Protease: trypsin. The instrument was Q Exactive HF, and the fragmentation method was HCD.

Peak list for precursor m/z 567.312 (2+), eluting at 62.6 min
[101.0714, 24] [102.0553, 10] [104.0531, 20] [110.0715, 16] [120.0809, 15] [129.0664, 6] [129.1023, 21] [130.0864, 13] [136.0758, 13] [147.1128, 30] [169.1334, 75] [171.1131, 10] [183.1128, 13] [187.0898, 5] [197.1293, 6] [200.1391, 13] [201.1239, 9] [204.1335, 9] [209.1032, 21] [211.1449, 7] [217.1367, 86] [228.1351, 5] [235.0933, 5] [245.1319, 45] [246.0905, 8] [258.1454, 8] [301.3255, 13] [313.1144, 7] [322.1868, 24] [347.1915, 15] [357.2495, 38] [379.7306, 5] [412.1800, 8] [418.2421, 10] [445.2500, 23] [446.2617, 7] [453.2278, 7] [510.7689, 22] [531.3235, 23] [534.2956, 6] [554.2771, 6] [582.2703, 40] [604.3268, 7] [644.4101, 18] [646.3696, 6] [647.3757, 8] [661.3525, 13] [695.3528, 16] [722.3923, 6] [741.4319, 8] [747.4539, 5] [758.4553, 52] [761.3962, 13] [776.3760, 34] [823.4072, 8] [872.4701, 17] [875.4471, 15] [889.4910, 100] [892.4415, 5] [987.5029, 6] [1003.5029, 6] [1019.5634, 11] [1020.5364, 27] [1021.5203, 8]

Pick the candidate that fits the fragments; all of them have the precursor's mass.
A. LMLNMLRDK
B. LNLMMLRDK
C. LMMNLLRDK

C, namely LMMNLLRDK. Tally of matched b and y ions: 10 for A, 8 for B and 13 for C.

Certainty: almost certain, 99%
Peak assignments: 147.1128 (y1); 418.2421 (y3); 531.3235 (y4); 644.4101 (y5); 758.4553 (y6); 379.7306 (y6^2+); 889.4910 (y7); 445.2500 (y7^2+); 1020.5364 (y8); 510.7689 (y8^2+); 245.1319 (b2); 872.4701 (b7); 987.5029 (b8); 129.1023 (y1-18); 130.0864 (y1-17); 741.4319 (y6-17); 1003.5029 (y8-17); 217.1367 (a2); 200.1391 (internal-NL-28); 228.1351 (internal-NL); 246.0905 (internal-MN); 104.0531 (immonium M)